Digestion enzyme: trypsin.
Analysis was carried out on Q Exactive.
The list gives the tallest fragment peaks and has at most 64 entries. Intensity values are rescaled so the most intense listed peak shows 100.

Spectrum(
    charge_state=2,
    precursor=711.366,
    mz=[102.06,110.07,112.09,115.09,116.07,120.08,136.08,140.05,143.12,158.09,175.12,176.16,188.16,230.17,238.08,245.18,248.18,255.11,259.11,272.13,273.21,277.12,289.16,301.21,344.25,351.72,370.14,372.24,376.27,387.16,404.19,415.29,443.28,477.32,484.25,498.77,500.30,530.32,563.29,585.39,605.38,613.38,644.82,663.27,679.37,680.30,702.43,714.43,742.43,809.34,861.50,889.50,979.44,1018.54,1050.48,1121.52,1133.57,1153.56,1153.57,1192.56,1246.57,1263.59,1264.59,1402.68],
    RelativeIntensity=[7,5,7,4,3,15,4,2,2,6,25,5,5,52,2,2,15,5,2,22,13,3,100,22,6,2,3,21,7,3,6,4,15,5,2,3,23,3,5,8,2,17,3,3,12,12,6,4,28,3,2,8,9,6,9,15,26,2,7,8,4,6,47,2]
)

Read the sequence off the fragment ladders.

The neutral mass is 1420.717 Da for the 2+ precursor at m/z 711.366.

y ladder as read from the C-terminus, with water plus a proton (19.018) as the base:
y1 175.12: +156.10 = R
y2 289.16: +114.04 = N
y3 404.19: +115.03 = D
y5 680.30: +276.11 = a gap that fits E + F (order open)
y6 809.34: +129.04 = E
y8 979.44: +170.10 = a gap that fits A + V, or G + L/I (order open)
y9 1050.48: +71.04 = A
y10 1121.52: +71.04 = A
From the final y ion to the whole peptide (MH+): 300.20 = A with the terminal +229.16

b ions: N-terminus first, starting mass one proton (1.007):
b1 301.21: +300.20 = A with the terminal +229.16
b2 372.24: +71.03 = A
b3 443.28: +71.04 = A
b4 500.30: +57.02 = G
b5 613.38: +113.08 = L/I
b6 742.43: +129.05 = E
b7 889.50: +147.07 = F
b8 1018.54: +129.04 = E
b9 1133.57: +115.03 = D
Final b -> MH+ less water: 270.14 = a gap that fits N + R (order open)

Answer: the peptide is [TMT6plex]-AAAGIEFEDNR, with calculated mass 1420.715 Da. The ladders do not distinguish L from I.

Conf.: 99%
Labelled peaks: 175.12 y1, 289.16 y2, 404.19 y3, 680.30 y5, 809.34 y6, 979.44 y8, 1050.48 y9, 1121.52 y10, 301.21 b1, 372.24 b2, 443.28 b3, 500.30 b4, 613.38 b5, 742.43 b6, 889.50 b7, 1018.54 b8, 1133.57 b9, 158.09 y1-NH3, 272.13 y2-NH3, 387.16 y3-NH3, 663.27 y5-NH3, 273.21 a1, 344.25 a2, 415.29 a3, 585.39 a5, 714.43 a6, 861.50 a7, 259.11 int(EF-H2O), 277.12 int(EF), 102.06 immonium E, 112.09 immonium R-NH3, 120.08 immonium F, 230.17 tag ion